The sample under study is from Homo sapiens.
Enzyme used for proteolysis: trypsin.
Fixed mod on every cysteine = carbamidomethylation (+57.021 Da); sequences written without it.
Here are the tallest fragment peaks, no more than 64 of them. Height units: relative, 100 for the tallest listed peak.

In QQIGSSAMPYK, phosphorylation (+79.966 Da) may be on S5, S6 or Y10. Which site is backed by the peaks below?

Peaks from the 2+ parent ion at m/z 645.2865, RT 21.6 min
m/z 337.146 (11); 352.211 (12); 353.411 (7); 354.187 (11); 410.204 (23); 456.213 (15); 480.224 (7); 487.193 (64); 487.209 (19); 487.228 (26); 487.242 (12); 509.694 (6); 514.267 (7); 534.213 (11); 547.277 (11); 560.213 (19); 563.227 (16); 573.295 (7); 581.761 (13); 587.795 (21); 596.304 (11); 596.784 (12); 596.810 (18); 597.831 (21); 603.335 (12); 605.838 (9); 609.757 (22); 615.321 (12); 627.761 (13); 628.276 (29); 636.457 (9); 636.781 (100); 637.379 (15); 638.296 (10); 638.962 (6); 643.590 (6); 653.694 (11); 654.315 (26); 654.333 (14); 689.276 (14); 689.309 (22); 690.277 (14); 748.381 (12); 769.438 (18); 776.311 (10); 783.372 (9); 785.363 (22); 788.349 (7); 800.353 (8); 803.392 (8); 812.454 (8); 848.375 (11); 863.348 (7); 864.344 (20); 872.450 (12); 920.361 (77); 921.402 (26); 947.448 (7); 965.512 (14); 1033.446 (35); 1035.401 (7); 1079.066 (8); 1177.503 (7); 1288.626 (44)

Localization to Y10 is in line with y3 at 487.193 and y5 at 689.276; localization to S6 is not. It is Y10, and not S5, that fits y3 at 487.193, y5 at 689.276 and y6 at 776.311. The modification lies on Y10, hence QQIGSSAMPY(+79.97)K.

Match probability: 99%
Explained peaks: 410.204 (b4-NH3), 487.193 (y3), 514.267 (b5), 596.304 (precursor-H3PO4^2+), 636.781 (precursor-NH3^2+), 654.315 (b7-H2O), 689.276 (y5), 776.311 (y6), 785.363 (b8-H2O), 863.348 (y7), 920.361 (y8), 1033.446 (y9)